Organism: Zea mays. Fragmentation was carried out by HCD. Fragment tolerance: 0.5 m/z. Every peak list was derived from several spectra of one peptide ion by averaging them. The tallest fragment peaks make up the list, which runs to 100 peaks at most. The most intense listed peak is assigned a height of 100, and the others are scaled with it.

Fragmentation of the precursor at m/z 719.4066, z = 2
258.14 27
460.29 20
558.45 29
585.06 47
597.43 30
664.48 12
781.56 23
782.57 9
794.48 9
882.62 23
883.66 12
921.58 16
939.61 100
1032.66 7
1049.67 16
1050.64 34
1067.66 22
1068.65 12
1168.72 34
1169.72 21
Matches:
1) LGVTQGTIAHALEK (0.99)
Chemical formula: C63H108N18O20; Monoisotopic mass: 1436.7987 Da; Share of listed intensity explained: 90%; Bond coverage: 8 of 13; Residues the ladder does not order: L1-V3, I8-A9, L12-K14
Identified fragments:
* 460.29 = y4
* 597.43 = y5
* 781.56 = y7
* 882.62 = y8
* 939.61 = y9
* 1067.66 = y10
* 1168.72 = y11
* 585.06 = y11 2+
* 1049.67 = b11
* 258.14 = y2-H2O
* 921.58 = y9-H2O
* 1050.64 = y10-NH3
* 1032.66 = b11-NH3
* 782.57 = y7 iso1
* 883.66 = y8 iso1
* 1068.65 = y10 iso1
* 1169.72 = y11 iso1